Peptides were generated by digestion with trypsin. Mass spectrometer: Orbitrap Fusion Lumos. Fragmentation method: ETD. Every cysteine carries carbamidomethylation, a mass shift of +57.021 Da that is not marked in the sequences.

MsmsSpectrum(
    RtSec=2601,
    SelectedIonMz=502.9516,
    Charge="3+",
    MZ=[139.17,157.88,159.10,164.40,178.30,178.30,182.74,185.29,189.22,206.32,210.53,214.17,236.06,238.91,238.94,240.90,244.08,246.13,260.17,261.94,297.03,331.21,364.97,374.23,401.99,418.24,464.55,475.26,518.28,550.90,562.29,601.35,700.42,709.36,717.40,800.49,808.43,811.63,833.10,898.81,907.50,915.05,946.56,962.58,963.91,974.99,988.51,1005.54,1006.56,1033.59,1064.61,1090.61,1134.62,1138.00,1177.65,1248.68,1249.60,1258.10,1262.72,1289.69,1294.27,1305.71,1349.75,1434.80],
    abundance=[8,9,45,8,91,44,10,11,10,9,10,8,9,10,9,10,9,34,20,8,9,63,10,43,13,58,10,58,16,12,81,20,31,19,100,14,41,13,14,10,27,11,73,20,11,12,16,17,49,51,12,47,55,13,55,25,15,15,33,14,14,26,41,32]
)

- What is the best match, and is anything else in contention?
  GKGASGSFVVVQKSR, 99%

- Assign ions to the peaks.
  159.10 [z1], 246.13 [z2], 260.17 [c3], 331.21 [c4], 374.23 [z3], 418.24 [c5], 475.26 [c6], 562.29 [c7], 601.35 [z5], 700.42 [z6], 709.36 [c8], 717.40 [z14^2], 800.49 [z7+1], 808.43 [c9], 907.50 [c10], 946.56 [z8], 962.58 [y8], 1006.56 [c11], 1033.59 [z9], 1090.61 [z10], 1134.62 [c12], 1177.65 [z11], 1248.68 [z12], 1262.72 [c13], 1305.71 [z13], 1349.75 [c14], 1434.80 [z14+1]

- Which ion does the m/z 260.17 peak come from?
  For m/z 260.17, the assignment is c3: the first 3 residues (GKG), charge 1+.

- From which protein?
  Heterochromatin protein 1-binding protein 3 (HP1BP3, Q5SSJ5), residues 221 to 235.

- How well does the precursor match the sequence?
  Computed m/z 502.9511, giving +1.0 ppm error.